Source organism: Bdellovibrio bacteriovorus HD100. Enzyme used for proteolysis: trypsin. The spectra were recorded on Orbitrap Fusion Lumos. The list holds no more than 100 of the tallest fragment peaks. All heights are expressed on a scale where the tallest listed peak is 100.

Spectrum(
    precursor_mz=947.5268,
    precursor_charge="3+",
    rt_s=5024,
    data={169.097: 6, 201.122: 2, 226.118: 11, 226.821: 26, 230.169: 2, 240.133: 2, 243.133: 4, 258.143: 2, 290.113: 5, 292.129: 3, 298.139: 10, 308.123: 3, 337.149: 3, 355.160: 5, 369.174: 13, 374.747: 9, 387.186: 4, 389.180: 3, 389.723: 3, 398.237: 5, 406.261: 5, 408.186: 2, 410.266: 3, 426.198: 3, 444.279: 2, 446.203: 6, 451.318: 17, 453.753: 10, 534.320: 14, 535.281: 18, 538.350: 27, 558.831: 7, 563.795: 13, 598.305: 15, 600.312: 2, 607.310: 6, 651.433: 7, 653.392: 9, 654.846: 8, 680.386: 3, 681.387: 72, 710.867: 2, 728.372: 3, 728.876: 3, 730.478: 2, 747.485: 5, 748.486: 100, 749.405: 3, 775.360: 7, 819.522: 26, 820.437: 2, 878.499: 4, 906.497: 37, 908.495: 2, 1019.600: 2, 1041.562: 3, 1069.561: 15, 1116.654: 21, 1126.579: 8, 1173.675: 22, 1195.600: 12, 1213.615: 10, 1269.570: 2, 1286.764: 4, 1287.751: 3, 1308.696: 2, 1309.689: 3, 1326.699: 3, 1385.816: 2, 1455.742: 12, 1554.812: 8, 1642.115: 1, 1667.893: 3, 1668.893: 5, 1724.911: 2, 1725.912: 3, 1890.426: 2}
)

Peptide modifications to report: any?
Yes, it has a TMTpro tag on the N-terminus and a TMTpro tag on K21.

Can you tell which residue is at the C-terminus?
K (lysine).

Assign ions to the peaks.
| m/z | ion |
|---|---|
| 451.318 | y1 |
| 538.350 | y2 |
| 651.433 | y3 |
| 748.486 | y4 |
| 374.747 | y4^2 |
| 819.522 | y5 |
| 410.266 | y5^2 |
| 1019.600 | y7 |
| 1116.654 | y8 |
| 558.831 | y8^2 |
| 1173.675 | y9 |
| 1286.764 | y10 |
| 1385.816 | y11 |
| 406.261 | b1 |
| 534.320 | b2 |
| 681.387 | b3 |
| 906.497 | b5 |
| 1069.561 | b6 |
| 1126.579 | b7 |
| 1213.615 | b8 |
| 1326.699 | b9 |
| 1455.742 | b10 |
| 1554.812 | b11 |
| 1667.893 | b12 |
| 1724.911 | b13 |
| 730.478 | y4-H2O |
| 1195.600 | b8-H2O |
| 1308.696 | b9-H2O |
| 653.392 | a3 |
| 878.499 | a5 |
| 1041.562 | a6 |
| 169.097 | int(PA) |
| 201.122 | int(SI) |
| 226.118 | int(PQ) |
| 240.133 | int(GSI-H2O) |
| 243.133 | int(IE) |
| 258.143 | int(GSI) |
| 290.113 | int(YGS-H2O) |
| 292.129 | int(QY) |
| 298.139 | int(PAE) |
| 308.123 | int(YGS) |
| 355.160 | int(GPAE) |
| 369.174 | int(PAEA) |
| 387.186 | int(GSIE) |
| 389.180 | int(PQY) |
| 446.203 | int(PQYG) |
| 1309.689 | b9-H2O iso1 |
| 1668.893 | b12 iso1 |
| 1725.912 | b13 iso1 |

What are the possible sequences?
* [TMTpro]-TQFPQYGSIEVLGPAEAPLSK[TMTpro] (0.99)

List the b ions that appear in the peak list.
b1, b2, b3, b5, b6, b7, b8, b9, b10, b11, b12 and b13.

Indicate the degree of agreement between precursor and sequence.
From the calculated m/z, 947.5278, an error of -1.1 ppm follows.